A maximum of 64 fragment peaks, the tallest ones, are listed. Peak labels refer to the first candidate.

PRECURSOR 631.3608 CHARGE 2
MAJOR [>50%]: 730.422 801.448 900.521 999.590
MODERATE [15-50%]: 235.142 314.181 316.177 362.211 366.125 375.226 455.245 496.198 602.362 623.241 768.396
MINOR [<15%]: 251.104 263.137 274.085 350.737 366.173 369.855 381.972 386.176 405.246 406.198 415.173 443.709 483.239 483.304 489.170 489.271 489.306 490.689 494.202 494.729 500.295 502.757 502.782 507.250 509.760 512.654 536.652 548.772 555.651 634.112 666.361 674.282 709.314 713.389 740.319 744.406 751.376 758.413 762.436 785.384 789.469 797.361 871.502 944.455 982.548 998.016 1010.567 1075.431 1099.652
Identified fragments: 375.226 -> y3; 489.271 -> y4; 602.362 -> y5; 730.422 -> y6; 801.448 -> y7; 900.521 -> y8; 999.590 -> y9; 500.295 -> y9^2; 263.137 -> b2; 362.211 -> b3; 713.389 -> y6-NH3; 982.548 -> b9-H2O; 235.142 -> a2
Rank 1: YVVVAQLNLSR, 99%
Chemical formula: C57H96N16O16; Calculated monoisotopic mass: 1260.7190 Da; Bond coverage: 7 of 10; Protein: NHL repeat-containing protein 3 (NHLRC3, A0A3Q1LRT0); Protein positions: 273-283; Neutral mass: 1260.707 Da; Order not shown by the fragments: Y1-V2, L9-R11

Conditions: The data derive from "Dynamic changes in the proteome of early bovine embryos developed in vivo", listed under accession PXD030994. Source organism: Bos taurus. Experimental condition: strain: Holstein (donor dams); material: pooled embryos; setting: developed in vivo; time: blastocyst. The enzyme used for digestion was trypsin. For these measurements the instrument was timsTOF Pro.